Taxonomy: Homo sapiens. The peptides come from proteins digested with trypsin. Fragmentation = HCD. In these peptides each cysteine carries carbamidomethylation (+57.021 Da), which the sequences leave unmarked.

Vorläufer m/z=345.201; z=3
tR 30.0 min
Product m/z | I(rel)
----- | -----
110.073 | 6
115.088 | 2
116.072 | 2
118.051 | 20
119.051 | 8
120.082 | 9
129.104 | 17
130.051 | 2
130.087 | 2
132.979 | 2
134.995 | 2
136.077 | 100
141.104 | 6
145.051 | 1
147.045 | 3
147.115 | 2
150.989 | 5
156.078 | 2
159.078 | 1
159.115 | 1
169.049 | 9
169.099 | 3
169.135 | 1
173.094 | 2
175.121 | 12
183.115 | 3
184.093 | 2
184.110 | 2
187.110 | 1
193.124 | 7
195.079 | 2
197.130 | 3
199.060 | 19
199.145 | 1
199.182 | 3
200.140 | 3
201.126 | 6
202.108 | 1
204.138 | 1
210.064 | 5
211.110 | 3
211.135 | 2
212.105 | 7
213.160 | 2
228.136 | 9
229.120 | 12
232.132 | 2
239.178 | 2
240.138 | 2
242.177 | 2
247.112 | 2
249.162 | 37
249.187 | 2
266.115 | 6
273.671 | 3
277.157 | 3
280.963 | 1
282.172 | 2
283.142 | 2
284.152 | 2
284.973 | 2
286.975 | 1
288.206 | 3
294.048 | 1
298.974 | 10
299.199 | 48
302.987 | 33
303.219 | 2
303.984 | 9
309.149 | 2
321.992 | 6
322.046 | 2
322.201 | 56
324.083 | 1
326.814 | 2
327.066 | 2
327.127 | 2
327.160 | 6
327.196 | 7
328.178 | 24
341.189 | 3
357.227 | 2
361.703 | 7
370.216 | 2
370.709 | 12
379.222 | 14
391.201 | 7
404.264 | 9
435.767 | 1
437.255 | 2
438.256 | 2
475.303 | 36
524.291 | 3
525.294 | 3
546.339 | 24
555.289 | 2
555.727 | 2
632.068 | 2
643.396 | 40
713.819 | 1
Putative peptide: YINPAATKR [confident, 99%]
Modified residues: none | Chemical formula: C46H76N14O13 | Matched intensity: 51% | Species: Homo sapiens | Observed mass: 1032.581 Da
Labelled peaks: 175.12 = y1; 303.22 = y2; 404.26 = y3; 475.30 = y4; 546.34 = y5; 273.67 = y5²⁺; 643.40 = y6; 322.20 = y6²⁺; 379.22 = y7²⁺; 435.77 = y8²⁺; 277.16 = b2; 391.20 = b3; 370.22 = y7-H2O²⁺; 370.71 = y7-NH3²⁺; 249.16 = a2; 141.10 = internal PA-CO; 169.10 = internal PA; 173.09 = internal AT; 184.11 = internal NP-CO; 200.14 = internal IN-CO; 212.11 = internal NP; 228.14 = internal IN; 240.14 = internal PAA; 283.14 = internal NPA; 136.08 = imm. Y